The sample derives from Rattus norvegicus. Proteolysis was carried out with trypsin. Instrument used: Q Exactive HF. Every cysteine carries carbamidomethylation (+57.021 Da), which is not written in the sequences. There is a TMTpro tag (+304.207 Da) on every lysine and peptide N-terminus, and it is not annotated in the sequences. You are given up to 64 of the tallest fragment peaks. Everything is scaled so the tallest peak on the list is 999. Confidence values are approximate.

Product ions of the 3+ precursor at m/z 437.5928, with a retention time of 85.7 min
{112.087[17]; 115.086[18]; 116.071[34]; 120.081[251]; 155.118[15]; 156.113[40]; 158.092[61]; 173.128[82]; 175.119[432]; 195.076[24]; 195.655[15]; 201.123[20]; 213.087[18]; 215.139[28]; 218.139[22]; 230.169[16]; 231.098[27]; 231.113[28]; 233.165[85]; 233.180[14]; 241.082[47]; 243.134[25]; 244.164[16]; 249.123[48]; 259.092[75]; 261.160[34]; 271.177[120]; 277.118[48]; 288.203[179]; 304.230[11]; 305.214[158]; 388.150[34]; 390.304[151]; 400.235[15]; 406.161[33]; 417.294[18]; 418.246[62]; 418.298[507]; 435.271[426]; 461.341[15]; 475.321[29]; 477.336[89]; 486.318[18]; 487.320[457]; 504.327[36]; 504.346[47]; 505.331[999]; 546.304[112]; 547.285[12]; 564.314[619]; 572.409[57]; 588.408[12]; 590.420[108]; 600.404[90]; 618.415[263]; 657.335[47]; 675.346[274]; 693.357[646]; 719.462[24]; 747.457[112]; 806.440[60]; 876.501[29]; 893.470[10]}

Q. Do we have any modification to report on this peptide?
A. None to report.

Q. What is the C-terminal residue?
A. Residue: arginine (R).

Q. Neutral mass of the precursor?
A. Using (m/z − 1.00728) × 3, the mass is 1309.757 Da.

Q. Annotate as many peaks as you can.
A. b2 = 505.33 | y5 = 693.36 | y4 = 564.31 | b1 = 418.30 | b2-H2O = 487.32 | y1 = 175.12 | y3 = 435.27 | y5-H2O = 675.35 | b3 = 618.42 | imm F = 120.08 | y2 = 288.20 | cleaved tag = 305.21 | a1 = 390.30 | y2-NH3 = 271.18 | y4-H2O = 546.30 | b4 = 747.46 | a3 = 590.42 | b3-H2O = 600.40 | a2 = 477.34 | internal FI-CO = 233.17 | internal SL-CO = 173.13 | internal EE = 259.09 | y3-NH3 = 418.25 | y1-NH3 = 158.09 | y6 = 806.44 | internal EF = 277.12 | internal EF-CO = 249.12 | internal EE-H2O = 241.08 | internal FI = 261.16 | internal EEF-H2O = 388.15 | internal EEF = 406.16 | b5 = 876.50 | internal LE-CO = 215.14 | internal EE-CO = 231.10 | internal LE = 243.13 | a4 = 719.46 | y3++ = 218.14 | internal SL = 201.12 | imm R-NH3 = 112.09 | y4-NH3 = 547.29 | y7 = 893.47

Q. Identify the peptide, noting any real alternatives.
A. LSLEEFIR (very strong)

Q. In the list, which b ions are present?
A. b1, b2, b3, b4 and b5.

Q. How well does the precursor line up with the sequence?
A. Theoretical m/z 437.5928; mass error -0.1 ppm.

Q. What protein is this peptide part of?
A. Neuron-specific calcium-binding protein hippocalcin (Hpca, P84076), residues 164 to 171 (not unique: other genes encoding it, 1).